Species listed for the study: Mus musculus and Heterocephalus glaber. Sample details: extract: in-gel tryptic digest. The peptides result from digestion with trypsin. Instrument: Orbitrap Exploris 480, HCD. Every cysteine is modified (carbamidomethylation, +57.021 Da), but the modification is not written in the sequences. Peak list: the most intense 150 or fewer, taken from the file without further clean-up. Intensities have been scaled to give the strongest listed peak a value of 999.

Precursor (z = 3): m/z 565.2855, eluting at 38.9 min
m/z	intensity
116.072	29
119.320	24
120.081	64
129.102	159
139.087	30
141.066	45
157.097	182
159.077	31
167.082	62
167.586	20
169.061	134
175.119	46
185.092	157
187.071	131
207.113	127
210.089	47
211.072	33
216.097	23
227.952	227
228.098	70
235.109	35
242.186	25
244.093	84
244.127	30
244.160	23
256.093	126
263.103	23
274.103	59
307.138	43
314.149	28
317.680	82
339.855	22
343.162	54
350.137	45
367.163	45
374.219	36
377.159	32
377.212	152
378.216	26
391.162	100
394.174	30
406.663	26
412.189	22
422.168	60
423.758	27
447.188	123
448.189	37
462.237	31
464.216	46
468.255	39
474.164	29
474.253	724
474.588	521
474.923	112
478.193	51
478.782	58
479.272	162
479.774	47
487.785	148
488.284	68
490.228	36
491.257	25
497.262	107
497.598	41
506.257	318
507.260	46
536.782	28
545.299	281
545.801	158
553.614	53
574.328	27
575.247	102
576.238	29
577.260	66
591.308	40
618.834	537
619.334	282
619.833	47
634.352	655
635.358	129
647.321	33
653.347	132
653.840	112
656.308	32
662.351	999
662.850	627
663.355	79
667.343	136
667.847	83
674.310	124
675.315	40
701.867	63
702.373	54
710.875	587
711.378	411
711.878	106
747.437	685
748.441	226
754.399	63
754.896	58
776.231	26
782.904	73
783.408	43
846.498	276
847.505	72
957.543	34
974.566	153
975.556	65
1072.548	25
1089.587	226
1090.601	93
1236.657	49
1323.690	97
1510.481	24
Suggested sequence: EGSPSFDQVIKETTR (prob. 99%)
Matched intensity: 85%
Backbone bonds with an ion: 13 of 14
From protein: Mitochondrial carrier homolog 2 (Mtch2, G5BPB4)
Protein's organism: Heterocephalus glaber
Stretches of unproven order: none
Fragment annotation: 175.12 [y1], 377.21 [y3], 506.26 [y4], 634.35 [y5], 317.68 [y5 2+], 747.44 [y6], 374.22 [y6 2+], 846.50 [y7], 423.76 [y7 2+], 974.57 [y8], 487.79 [y8 2+], 1089.59 [y9], 545.30 [y9 2+], 1236.66 [y10], 618.83 [y10 2+], 1323.69 [y11], 662.35 [y11 2+], 710.88 [y12 2+], 474.25 [y12 3+], 754.40 [y13 2+], 782.90 [y14 2+], 187.07 [b2], 274.10 [b3], 957.54 [y8-NH3], 478.78 [y8-H2O 2+], 479.27 [y8-NH3 2+], 536.78 [y9-NH3 2+], 653.35 [y11-H2O 2+], 653.84 [y11-NH3 2+], 701.87 [y12-H2O 2+], 169.06 [b2-H2O], 256.09 [b3-H2O], 159.08 [a2], 157.10 [internal-SP-CO], 167.08 [internal-SP-H2O], 185.09 [internal-SP], 207.11 [internal-SF-CO], 216.10 [internal-DQ-CO], 235.11 [internal-SF], 242.19 [internal-IK], 244.09 [internal-DQ], 263.10 [internal-FD], 343.16 [internal-DQV], 350.14 [internal-SFD], 391.16 [internal-FDQ], 447.19 [internal-PSFD], 478.19 [internal-SFDQ], 490.23 [internal-FDQV], 575.25 [internal-PSFDQ], 674.31 [internal-PSFDQV], 120.08 [F immonium], 378.22 [y3 isotope], 448.19 [internal-PSFD isotope], 474.59 [y12 3+ isotope], 474.92 [y12 3+ 2nd isotope], 479.77 [y8-NH3 2+ isotope], 488.28 [y8 2+ isotope], 507.26 [y4 isotope], 545.80 [y9 2+ isotope], 619.33 [y10 2+ isotope], 619.83 [y10 2+ 2nd isotope], 635.36 [y5 isotope], 662.85 [y11 2+ isotope], 663.36 [y11 2+ 2nd isotope], 675.32 [internal-PSFDQV isotope], 702.37 [y12-H2O 2+ isotope], 711.38 [y12 2+ isotope], 711.88 [y12 2+ 2nd isotope], 748.44 [y6 isotope], 754.90 [y13 2+ isotope], 783.41 [y14 2+ isotope], 847.51 [y7 isotope]